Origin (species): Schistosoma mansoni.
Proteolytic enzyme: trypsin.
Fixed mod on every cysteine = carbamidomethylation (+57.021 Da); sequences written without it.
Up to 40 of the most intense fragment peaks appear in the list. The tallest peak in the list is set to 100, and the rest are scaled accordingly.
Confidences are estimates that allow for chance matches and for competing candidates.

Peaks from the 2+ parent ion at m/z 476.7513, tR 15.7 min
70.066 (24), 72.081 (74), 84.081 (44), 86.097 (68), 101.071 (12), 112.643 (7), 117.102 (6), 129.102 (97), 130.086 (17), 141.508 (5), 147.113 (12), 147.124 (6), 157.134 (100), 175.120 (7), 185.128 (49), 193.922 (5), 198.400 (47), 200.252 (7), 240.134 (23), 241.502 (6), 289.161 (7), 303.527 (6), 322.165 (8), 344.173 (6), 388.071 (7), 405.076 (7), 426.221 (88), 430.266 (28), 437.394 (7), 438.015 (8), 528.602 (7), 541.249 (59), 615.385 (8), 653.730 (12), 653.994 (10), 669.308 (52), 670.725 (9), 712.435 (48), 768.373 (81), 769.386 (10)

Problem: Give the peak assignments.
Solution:
- y1, 175.120
- y3, 289.161
- y4, 426.221
- y5, 541.249
- y6, 669.308
- y7, 768.373
- b2, 185.128
- a2, 157.134
- imm(V), 72.081
- imm(L/I), 86.097
- imm(Q), 101.071

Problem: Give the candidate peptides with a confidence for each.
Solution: AIVQDHGGR (prob. 99%)

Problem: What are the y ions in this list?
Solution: y1, y3, y4, y5, y6 and y7.

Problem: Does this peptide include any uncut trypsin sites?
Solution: The peptide contains none.

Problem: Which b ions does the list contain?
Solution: b2.